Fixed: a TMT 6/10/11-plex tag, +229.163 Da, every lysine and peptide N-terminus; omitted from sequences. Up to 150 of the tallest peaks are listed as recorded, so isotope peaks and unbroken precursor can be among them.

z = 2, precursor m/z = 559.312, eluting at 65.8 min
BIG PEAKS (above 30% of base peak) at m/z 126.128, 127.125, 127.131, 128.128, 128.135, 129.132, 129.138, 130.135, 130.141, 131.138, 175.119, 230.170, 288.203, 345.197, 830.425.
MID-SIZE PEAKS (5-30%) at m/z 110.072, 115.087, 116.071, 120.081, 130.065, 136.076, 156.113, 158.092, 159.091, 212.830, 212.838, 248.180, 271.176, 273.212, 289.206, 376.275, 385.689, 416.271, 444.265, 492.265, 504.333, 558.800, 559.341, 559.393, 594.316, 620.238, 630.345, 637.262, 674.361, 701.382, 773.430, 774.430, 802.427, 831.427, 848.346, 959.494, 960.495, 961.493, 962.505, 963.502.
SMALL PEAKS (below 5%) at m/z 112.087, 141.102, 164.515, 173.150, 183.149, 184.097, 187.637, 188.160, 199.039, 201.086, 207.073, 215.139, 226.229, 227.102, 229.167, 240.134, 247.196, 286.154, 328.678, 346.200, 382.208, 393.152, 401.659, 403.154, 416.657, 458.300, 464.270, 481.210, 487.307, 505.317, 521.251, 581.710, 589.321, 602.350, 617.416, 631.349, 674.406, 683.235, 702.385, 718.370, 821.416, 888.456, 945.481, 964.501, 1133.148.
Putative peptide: DVWAELR, probability 0.85
Mods: only the fixed ones
Calculated monoisotopic mass: 1116.6130 Da
Backbone bonds with an ion: 6 of 6
Ion assignments:
- 112.087: imm(R-NH3)
- 126.128: tag reporter
- 127.125: tag reporter
- 127.131: tag reporter
- 128.128: tag reporter
- 128.135: tag reporter
- 129.132: tag reporter
- 129.138: tag reporter
- 130.135: tag reporter
- 130.141: tag reporter
- 131.138: tag reporter
- 158.092: y1-NH3
- 159.091: imm(W)
- 175.119: y1
- 201.086: AE internal
- 230.170: tag ion
- 271.176: y2-NH3
- 286.154: VW internal
- 288.203: y2
- 289.206: y2 isotope
- 328.678: y5-H2O 2+
- 345.197: b1
- 346.200: b1 isotope
- 416.271: a2
- 444.265: b2
- 602.350: a3
- 630.345: b3
- 631.349: b3 isotope
- 674.361: y5
- 701.382: b4
- 702.385: b4 isotope
- 773.430: y6
- 774.430: y6 isotope
- 802.427: a5
- 830.425: b5
- 831.427: b5 isotope

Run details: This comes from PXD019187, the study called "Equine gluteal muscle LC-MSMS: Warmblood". In terms of species, the sample is from Equus caballus. Proteolysis: trypsin. For these measurements the instrument was Q Exactive HF.